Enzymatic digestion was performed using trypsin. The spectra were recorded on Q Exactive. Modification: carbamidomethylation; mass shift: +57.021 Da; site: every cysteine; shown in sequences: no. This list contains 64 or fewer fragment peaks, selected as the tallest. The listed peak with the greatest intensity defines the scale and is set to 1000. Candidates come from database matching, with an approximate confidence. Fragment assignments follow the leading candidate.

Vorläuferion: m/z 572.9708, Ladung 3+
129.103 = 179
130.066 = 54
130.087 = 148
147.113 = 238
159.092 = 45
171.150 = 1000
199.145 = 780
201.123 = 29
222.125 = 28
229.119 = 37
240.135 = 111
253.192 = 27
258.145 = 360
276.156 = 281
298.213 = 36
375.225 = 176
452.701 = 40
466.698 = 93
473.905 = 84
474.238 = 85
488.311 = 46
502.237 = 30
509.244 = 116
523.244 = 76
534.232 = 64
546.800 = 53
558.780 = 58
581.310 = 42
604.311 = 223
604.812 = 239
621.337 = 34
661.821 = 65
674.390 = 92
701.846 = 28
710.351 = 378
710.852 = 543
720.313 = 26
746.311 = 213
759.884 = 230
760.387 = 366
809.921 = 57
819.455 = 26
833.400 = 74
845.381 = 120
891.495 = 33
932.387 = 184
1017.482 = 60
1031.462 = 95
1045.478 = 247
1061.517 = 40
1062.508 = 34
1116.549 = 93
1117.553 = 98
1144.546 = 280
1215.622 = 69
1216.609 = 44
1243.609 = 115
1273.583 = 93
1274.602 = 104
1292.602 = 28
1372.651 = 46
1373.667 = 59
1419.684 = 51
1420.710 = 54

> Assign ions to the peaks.
129.103,y1-H2O
130.087,y1-NH3
147.113,y1
159.092,imm W
171.150,a2
199.145,b2
201.123,int VE-CO
229.119,int VE
258.145,y2-H2O
276.156,y2
298.213,b3
375.225,y3
473.905,y11+++
474.238,y11+++ isotope
488.311,y4
534.232,int DDRF
546.800,y8++
604.311,y9++
604.812,y9++ isotope
661.821,y10++
674.390,y5
710.351,y11++
710.852,y11++ isotope
746.311,int PDDRFD
759.884,y12++
760.387,y12++ isotope
1419.684,y11

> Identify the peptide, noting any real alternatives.
VVVPDDRFDWLVEK (prob. 99%)